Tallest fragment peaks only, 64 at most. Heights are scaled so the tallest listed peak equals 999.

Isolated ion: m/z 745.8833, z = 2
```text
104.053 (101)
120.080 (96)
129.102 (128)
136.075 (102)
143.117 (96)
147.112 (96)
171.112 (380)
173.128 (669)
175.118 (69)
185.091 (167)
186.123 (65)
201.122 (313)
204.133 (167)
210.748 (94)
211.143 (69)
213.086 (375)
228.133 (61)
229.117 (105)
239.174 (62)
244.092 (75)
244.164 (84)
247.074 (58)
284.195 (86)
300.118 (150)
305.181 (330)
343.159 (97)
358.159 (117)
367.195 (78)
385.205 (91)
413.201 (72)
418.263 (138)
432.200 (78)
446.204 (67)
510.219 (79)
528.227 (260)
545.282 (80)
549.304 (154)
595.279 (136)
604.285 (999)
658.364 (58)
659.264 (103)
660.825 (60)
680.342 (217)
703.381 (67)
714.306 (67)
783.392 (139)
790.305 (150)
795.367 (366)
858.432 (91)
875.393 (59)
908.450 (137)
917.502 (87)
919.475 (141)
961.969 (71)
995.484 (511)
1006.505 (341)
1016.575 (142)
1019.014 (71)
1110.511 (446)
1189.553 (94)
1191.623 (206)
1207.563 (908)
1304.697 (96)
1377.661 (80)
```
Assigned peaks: y1 = 147.112 | y2 = 204.133 | y3 = 305.181 | y4 = 418.263 | y5 = 549.304 | y6 = 680.342 | y7 = 795.367 | y8 = 908.450 | y9 = 995.484 | y10 = 1110.511 | y11 = 1207.563 | y11^2 = 604.285 | y12^2 = 660.825 | y13 = 1377.661 | b2 = 171.112 | b3 = 284.195 | y1-H2O = 129.102 | y2-H2O = 186.123 | y11-H2O = 1189.553 | y11-H2O^2 = 595.279 | a2 = 143.117 | internal-SL-CO = 173.128 | internal-PD-CO = 185.091 | internal-SL = 201.122 | internal-LP = 211.143 | internal-PD = 213.086 | internal-LD = 229.117 | internal-DM = 247.074 | internal-PDS = 300.118 | internal-LPDS = 413.201 | internal-PDSLD = 528.227 | internal-PDSLDM = 659.264 | Imm-M = 104.053
First choice: IGLPDSLDMMLTGK
P(correct): 99%
Precursor mass error: +0.0 ppm
Matched intensity: 72%
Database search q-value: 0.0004
From protein: Trifunctional enzyme subunit alpha, mitochondrial (LOC116304116, A0A6P8ITU5)
Order not shown by the fragments: none

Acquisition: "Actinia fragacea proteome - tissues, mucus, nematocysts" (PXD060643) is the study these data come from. The sample under study is from Actinia fragacea. Experimental condition: extract: SDT buffer protein extract, trypsin digest. Protein digestion was performed with trypsin. The instrument used was Q Exactive HF.